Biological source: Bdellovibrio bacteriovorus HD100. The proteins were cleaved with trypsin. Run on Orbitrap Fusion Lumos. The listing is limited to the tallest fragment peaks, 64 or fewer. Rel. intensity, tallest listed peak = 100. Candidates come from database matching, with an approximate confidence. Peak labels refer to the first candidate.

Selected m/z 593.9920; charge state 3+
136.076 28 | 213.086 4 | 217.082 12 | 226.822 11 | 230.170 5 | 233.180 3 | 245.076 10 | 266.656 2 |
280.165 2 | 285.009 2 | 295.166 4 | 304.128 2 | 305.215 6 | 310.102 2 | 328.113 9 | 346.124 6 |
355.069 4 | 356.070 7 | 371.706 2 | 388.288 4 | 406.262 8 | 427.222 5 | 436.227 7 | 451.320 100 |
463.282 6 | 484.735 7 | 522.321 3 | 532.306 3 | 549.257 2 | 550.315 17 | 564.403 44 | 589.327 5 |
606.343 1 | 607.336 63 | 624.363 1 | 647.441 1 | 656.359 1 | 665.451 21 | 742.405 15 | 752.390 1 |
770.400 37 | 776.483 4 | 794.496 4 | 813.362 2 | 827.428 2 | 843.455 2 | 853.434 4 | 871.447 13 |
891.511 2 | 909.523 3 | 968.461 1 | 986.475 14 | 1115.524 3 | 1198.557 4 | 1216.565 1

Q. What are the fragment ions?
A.
  136.076 Imm-Y
  217.082 int. TD
  245.076 int. DE
  305.215 tag ion
  328.113 int. TDE-H2O
  346.124 int. TDE
  406.262 b1
  451.320 y1
  463.282 b2
  522.321 a3
  532.306 b3-H2O
  550.315 b3
  564.403 y2
  589.327 b4-H2O
  607.336 b4
  647.441 y3-H2O
  665.451 y3
  742.405 a5
  752.390 b5-H2O
  770.400 b5
  776.483 y4-H2O
  794.496 y4
  843.455 a6
  853.434 b6-H2O
  871.447 b6
  891.511 y5-H2O
  909.523 y5
  968.461 b7-H2O
  986.475 b7
  1115.524 b8
  1198.557 b9-H2O
  1216.565 b9

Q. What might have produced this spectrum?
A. [TMTpro]-TGSGYTDETLK[TMTpro]
How sure: near certain, 99%
Alternatives: none

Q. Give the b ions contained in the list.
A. b1, b2, b3, b4, b5, b6, b7, b8 and b9.

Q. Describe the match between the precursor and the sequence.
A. The theoretical m/z is 593.9922, which gives an error of -0.3 ppm.